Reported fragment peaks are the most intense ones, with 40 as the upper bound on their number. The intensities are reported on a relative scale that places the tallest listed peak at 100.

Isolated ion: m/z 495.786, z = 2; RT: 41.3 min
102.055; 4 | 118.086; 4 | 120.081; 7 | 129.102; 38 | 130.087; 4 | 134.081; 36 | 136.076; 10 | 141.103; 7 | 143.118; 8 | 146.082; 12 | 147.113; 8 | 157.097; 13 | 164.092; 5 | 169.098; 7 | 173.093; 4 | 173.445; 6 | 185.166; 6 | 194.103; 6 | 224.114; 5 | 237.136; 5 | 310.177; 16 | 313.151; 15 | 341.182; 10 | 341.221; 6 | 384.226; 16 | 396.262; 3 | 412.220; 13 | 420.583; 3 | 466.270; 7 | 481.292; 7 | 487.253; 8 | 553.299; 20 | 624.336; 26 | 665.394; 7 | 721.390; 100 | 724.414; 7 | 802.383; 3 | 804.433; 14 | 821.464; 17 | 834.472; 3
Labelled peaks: 129.10 (a2), 130.09 (y1-NH3), 136.08 (imm. Y), 141.10 (internal PA-CO), 147.11 (y1), 157.10 (b2), 169.10 (internal PA), 310.18 (y2), 313.15 (internal PASG), 412.22 (internal PASGV), 466.27 (y4), 553.30 (y5), 624.34 (y6), 721.39 (y7), 834.47 (y8)
Assignment: GVLPASGVYK (confidence 99%)
Chemical formula: C46H75N11O13
Theoretical neutral mass: 989.5546 Da
Intensity explained: 58%
Cleavages seen: 7 of 9
From protein: Enhancer of polycomb homolog 1 (EPC1, Q9H2F5)
Organism: Homo sapiens
Neutral mass: 989.557 Da

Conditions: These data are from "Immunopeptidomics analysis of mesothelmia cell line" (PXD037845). This sample is of Homo sapiens origin. The peptides under study were measured in the absence of a protease digestion step. The instrument was Orbitrap Fusion.